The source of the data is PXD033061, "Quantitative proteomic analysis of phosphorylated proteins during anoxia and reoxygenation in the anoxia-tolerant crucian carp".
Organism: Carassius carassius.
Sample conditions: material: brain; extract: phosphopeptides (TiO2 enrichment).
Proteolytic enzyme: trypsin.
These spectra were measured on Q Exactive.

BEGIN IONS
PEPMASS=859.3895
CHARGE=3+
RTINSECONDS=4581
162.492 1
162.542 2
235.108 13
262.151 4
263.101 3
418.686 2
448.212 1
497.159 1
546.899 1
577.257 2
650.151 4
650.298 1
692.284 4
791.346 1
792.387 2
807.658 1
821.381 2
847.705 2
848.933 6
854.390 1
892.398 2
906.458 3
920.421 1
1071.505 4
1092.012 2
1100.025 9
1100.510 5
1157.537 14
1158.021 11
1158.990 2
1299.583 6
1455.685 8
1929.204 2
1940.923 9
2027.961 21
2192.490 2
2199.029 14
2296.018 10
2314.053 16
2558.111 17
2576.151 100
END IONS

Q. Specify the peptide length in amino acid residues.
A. The peptide has 22 residues.

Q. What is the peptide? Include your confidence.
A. {"DFDGNSEDLKRPYFTVDEGESR": "very high"}

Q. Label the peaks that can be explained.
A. {"a2": 235.108, "y2": 262.151, "b2": 263.101, "y4": 448.212, "y5": 577.257, "y11++": 650.298, "y6": 692.284, "y7": 791.346, "y13++": 792.387, "y14++": 848.933, "y8": 892.398, "y15++": 906.458, "y18++": 1071.505, "y19++": 1100.025, "y20++": 1157.537, "b20++": 1158.021, "y11": 1299.583, "y12": 1455.685, "y16": 1940.923, "y17": 2027.961, "y19": 2199.029, "y20-H2O": 2296.018, "y20": 2314.053, "p": 2576.151}

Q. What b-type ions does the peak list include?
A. b2 and b20.

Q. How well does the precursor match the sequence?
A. We calculate m/z 859.3894, so the error is +0.1 ppm.